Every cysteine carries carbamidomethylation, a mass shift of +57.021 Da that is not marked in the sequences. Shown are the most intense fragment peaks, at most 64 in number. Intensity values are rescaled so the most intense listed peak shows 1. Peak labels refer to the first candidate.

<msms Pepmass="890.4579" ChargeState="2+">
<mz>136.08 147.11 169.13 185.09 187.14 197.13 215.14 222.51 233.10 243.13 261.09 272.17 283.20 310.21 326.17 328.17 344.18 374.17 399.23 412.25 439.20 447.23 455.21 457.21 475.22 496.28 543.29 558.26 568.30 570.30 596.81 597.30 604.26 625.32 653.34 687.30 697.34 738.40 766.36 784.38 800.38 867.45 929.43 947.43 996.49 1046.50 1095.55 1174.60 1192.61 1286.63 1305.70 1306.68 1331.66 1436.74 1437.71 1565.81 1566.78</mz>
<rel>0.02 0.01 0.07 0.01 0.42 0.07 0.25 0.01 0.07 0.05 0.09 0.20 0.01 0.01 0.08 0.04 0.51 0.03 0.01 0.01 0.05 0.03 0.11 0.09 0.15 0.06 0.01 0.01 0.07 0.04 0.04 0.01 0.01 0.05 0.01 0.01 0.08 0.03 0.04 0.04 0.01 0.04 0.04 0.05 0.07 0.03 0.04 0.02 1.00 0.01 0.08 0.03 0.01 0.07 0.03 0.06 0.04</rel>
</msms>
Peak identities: 147.11 y1, 496.28 y4, 625.32 y5, 738.40 y6, 867.45 y7, 996.49 y8, 1095.55 y9, 1192.61 y10, 596.81 y10++, 1305.70 y11, 1436.74 y12, 215.14 b2, 344.18 b3, 475.22 b4, 1174.60 y10-H2O, 197.13 b2-H2O, 326.17 b3-H2O, 457.21 b4-H2O, 570.30 b5-H2O, 187.14 a2, 447.23 a4, 233.10 internal EM-CO, 243.13 internal IE, 261.09 internal EM, 310.21 internal LPV, 374.17 internal IEM, 455.21 internal PVEE, 568.30 internal PVEEI, 697.34 internal PVEEIE, 136.08 immonium Y
Candidates, best first:
1. TIEMLPVEEIESYVK	99%
Mods: none; Elemental formula: C80H130N16O27S; Calculated mass: 1778.9012 Da; Cleavages seen: 11 of 14; Organism: Verticillium dahliae; Measured neutral mass: 1778.901 Da; Order taken from the database: T1-I2, S12-V14

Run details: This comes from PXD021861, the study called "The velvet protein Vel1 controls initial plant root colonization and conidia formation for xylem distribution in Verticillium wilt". The sample comes from Verticillium dahliae JR2. Sample details: strain: JR2; material: mycelium; medium: potato dextrose medium; time: 72 h growth; extract: GFP-Trap affinity pull-down. Protein digestion was performed with trypsin. The data come from Q Exactive HF. The peak lists were processed by MaxQuant, which moves fragments of known charge to their 1+ m/z.